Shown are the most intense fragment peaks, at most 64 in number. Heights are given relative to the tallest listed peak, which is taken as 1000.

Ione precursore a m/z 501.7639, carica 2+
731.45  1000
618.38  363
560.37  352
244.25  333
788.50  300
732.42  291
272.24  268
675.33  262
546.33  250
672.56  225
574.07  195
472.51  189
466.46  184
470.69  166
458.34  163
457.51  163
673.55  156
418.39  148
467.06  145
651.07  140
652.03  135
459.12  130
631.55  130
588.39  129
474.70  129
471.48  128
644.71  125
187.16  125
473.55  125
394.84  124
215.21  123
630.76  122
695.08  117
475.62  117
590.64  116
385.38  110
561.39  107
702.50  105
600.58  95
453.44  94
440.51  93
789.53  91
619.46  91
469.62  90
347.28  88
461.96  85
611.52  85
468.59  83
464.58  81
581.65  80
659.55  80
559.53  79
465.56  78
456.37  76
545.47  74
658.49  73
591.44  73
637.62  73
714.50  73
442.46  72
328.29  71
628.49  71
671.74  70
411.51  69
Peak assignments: 347.28 -> y2+, 418.39 -> y3+, 546.33 -> y4+, 675.33 -> y5+, 788.50 -> y6+, 394.84 -> y6++, 215.21 -> b2+, 328.29 -> b3+, 457.51 -> b4+, 658.49 -> y5-NH3+, 442.46 -> y7-H2O++, 187.16 -> a2+, 628.49 -> a6+, 789.53 -> y6+ 13C
Ranking: {"TLLEQAD(cam)R": 0.40}
Observed mass: 1001.513 Da

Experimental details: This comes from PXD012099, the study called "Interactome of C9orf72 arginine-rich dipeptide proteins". The sample derives from Drosophila melanogaster. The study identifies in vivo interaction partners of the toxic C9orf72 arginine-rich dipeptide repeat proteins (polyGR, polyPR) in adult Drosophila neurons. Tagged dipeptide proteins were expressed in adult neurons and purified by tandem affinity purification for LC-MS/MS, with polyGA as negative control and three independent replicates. Experimental condition: material: brain (adult neurons); genotype: elavGS-driven polyPR (90-100 repeats) with GSTAP tag; treatment: bait: polyPR; extract: tandem affinity purification (GSTAP). The proteins were cleaved with trypsin. MS/MS on LTQ Orbitrap Velos, fragmentation by CID. Fragment masses are of low resolution, good to about 0.5 m/z.